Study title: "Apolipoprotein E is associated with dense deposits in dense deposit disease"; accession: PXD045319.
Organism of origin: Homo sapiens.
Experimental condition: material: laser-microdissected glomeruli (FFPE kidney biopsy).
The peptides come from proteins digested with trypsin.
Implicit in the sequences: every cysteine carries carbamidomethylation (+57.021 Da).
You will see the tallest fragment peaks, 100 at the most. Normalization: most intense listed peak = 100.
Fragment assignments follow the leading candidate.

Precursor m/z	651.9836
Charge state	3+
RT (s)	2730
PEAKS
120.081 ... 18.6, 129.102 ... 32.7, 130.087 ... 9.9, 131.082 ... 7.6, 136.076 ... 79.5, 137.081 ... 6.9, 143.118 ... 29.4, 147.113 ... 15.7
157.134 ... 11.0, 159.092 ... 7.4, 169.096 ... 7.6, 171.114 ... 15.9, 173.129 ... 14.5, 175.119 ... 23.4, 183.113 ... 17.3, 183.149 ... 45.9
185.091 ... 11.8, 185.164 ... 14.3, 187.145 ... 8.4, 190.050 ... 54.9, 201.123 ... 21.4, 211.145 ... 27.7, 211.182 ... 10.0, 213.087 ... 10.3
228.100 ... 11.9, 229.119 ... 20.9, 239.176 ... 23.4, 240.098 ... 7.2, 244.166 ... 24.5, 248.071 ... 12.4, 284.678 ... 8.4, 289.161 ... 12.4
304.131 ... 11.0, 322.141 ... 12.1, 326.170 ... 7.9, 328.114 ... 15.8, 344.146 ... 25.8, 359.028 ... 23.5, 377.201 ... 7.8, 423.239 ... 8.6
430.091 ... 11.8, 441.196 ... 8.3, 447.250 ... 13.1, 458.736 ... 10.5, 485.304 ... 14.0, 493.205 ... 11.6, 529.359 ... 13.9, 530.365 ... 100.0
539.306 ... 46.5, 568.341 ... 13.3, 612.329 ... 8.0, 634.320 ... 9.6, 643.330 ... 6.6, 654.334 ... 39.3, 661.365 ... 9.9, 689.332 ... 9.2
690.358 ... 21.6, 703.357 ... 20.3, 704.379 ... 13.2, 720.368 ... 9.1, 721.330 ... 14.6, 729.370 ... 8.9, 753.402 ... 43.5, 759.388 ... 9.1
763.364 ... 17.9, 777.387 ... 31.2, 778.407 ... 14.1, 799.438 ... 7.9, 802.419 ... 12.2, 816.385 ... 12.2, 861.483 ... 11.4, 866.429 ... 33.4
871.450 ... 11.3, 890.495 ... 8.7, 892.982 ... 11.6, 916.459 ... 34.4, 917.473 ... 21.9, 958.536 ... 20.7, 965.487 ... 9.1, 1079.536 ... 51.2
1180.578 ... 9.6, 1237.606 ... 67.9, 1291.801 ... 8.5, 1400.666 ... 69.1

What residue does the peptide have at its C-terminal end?
Arginine (R)

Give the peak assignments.
175.119	y1
289.161	y2
539.306	y4
654.334	y5
753.402	y6
377.201	y6²⁺
916.459	y7
458.736	y7²⁺
1079.536	y8
1180.578	y9
1237.606	y10
1400.666	y11
229.119	b2
344.146	b3
441.196	b4
201.123	a2
304.131	int. YGT-H2O
322.141	int. YGT
326.170	int. DPI
328.114	int. DDP
136.076	Y immonium
137.081	Y immonium M+1

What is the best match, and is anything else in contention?
IDDPIYGTYYVDHINR 0.99

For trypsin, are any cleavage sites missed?
None present.

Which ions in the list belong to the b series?
b2, b3 and b4.